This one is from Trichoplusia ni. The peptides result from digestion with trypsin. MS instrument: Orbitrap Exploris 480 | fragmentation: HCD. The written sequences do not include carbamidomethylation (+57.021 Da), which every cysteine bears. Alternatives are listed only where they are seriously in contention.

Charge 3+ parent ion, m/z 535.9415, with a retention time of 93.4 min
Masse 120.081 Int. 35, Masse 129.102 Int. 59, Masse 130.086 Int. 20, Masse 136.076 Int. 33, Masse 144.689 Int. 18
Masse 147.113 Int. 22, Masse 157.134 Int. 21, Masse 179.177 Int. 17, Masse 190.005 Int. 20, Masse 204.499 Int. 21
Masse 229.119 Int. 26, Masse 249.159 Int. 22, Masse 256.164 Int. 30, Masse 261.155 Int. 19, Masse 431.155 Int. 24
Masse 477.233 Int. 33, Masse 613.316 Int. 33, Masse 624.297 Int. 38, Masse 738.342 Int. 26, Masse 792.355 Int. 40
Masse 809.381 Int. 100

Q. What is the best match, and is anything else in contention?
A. AALVEEAIANFDTNK (secure)

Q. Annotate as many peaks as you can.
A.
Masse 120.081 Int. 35 [imm. F], Masse 129.102 Int. 59 [y1-H2O], Masse 130.086 Int. 20 [y1-NH3], Masse 136.076 Int. 33 [?], Masse 144.689 Int. 18 [?]
Masse 147.113 Int. 22 [y1], Masse 157.134 Int. 21 [?], Masse 179.177 Int. 17 [?], Masse 190.005 Int. 20 [?], Masse 204.499 Int. 21 [?]
Masse 229.119 Int. 26 [int(VE)], Masse 249.159 Int. 22 [?], Masse 256.164 Int. 30 [b3], Masse 261.155 Int. 19 [y2], Masse 431.155 Int. 24 [?]
Masse 477.233 Int. 33 [y4], Masse 613.316 Int. 33 [b6], Masse 624.297 Int. 38 [y5], Masse 738.342 Int. 26 [y6], Masse 792.355 Int. 40 [y7-NH3]
Masse 809.381 Int. 100 [y7]

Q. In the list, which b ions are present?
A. b3 and b6.